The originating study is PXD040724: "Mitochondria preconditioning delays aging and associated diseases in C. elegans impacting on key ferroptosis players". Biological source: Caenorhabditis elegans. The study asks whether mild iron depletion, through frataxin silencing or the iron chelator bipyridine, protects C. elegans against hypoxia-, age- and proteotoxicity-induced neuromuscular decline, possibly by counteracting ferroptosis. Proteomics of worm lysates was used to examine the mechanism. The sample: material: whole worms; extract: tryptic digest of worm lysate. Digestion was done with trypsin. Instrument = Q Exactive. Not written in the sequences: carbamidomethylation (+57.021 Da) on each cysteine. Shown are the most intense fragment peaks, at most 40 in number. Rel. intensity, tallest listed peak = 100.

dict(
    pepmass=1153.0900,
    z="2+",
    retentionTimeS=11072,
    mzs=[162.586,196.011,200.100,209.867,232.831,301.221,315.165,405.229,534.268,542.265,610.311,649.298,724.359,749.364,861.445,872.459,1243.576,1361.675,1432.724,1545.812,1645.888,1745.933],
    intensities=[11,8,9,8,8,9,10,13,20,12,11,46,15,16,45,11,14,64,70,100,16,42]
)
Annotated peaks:
y3 +VMR: 405.23
y4 +E: 534.27
y5 +D: 649.30
y7 +LV: 861.45
y11: 1361.68
y12 +A: 1432.72
y13 +L: 1545.81
y15 +TV: 1745.93
b3 +NSI: 315.17
b6-H2O: 542.27
Top candidate: NSISSATVLACNLLLVDEVMR
ID confidence: fairly high, 90%
Modified residues: only the fixed ones
Calculated mass: 2304.1818 Da
Error: -7.1 ppm
Protein: T-complex protein 1 subunit zeta (cct-6, P46550)
Location: 507-527
Taxon: Caenorhabditis elegans
Precursor neutral mass: 2304.165 Da